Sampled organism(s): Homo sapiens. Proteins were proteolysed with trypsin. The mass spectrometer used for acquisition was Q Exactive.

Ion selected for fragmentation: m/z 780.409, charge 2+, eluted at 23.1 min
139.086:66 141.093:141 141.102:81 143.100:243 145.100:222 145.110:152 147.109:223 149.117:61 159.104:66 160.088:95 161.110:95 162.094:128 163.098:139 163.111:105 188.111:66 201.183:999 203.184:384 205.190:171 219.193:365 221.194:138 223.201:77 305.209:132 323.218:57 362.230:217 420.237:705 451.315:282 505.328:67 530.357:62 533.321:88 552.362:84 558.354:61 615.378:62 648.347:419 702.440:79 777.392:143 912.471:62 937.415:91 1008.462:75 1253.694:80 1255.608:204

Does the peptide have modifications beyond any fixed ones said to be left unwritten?
Affirmative: an iTRAQ 8-plex tag on the N-terminus, carbamidomethylation on C5 and an iTRAQ 8-plex tag on K8.

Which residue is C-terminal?
K = lysine.

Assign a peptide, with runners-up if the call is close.
[iTRAQ8plex]-DLDEC[Carbamidomethyl]ATK[iTRAQ8plex]
Probability: 99%

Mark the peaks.
y1 +K[iTRAQ8plex] = 451.315; y2 +T = 552.362; y5 +EC[Carbamidomethyl]A = 912.471; b1 +[iTRAQ8plex]-D = 420.237; b2 +L = 533.321; b3 +D = 648.347; b4 +E = 777.392; b5 +C[Carbamidomethyl] = 937.415; b6 +A = 1008.462; a2 = 505.328; whole tag = 305.209

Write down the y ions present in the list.
y1, y2 and y5.

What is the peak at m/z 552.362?
The peak at m/z 552.362 is the ion y2, which here means the last 2 residues (TK), charge 1+.

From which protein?
Fibrillin-1 (FBN1, P35555), residues 2485 to 2492.